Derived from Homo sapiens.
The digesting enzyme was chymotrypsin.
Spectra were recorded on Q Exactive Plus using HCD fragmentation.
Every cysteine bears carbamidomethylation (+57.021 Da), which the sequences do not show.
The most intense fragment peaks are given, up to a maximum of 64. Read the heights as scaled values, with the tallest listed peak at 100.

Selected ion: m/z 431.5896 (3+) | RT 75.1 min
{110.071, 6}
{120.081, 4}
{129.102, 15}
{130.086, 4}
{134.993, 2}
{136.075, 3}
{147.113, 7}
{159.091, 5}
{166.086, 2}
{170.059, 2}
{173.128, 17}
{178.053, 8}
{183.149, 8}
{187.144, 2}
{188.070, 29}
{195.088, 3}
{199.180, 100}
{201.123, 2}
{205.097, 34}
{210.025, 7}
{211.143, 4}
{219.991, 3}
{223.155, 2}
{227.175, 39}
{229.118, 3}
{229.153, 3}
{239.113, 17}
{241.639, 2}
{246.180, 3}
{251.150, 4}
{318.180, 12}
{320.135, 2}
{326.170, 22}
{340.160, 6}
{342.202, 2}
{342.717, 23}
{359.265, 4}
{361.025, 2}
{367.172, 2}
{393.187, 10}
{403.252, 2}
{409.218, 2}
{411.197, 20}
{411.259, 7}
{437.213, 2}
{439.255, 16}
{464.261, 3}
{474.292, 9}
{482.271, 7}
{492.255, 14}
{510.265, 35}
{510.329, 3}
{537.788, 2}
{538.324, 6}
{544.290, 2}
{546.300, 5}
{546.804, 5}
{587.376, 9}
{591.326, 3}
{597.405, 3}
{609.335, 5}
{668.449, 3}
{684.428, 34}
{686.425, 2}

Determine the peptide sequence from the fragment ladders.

At charge 3+, a precursor m/z of 431.5896 gives a neutral mass of 1291.747 Da.

Series: y; read from: C-terminus; start: water plus a proton (19.018):
y1 147.113: +128.095 = K
y2 246.180: +99.067 = V
y3 359.265: +113.085 = L/I
y4 474.292: +115.027 = D
y5 587.376: +113.084 = L/I
y6 684.428: +97.052 = P
Delta (MH+ - last y): 608.33 = a gap, not read here

For the b series, read from the N-terminus and start from a proton (1.007):
b2 239.113: +238.106 = a gap consistent with H + T
b3 340.160: +101.047 = T
b4 411.197: +71.037 = A
b5 510.265: +99.068 = V
b6 609.335: +99.070 = V

From these steps alone: (238.106 Da)TAVVPLDLVK. L stands for leucine or isoleucine, which have the same mass.

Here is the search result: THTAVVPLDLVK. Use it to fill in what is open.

- TH: calculated 238.107, observed 238.106
Calculated mass 1291.750 Da; observed 1291.747 Da.

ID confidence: almost certain, 99%
Ions assigned:
110.071 → Imm-H
129.102 → y(1)-18
130.086 → y(1)-17
147.113 → y(1)
229.153 → y(2)-17
239.113 → b(2)
246.180 → y(2)
326.170 → internal PLD
340.160 → b(3)
342.202 → internal LDL
342.717 → y(6)^2
359.265 → y(3)
393.187 → b(4)-18
409.218 → internal HTAV
411.197 → b(4)
439.255 → internal PLDL
474.292 → y(4)
482.271 → a(5)
492.255 → b(5)-18
510.265 → b(5)
538.324 → internal PLDLV
587.376 → y(5)
591.326 → b(6)-18
609.335 → b(6)
684.428 → y(6)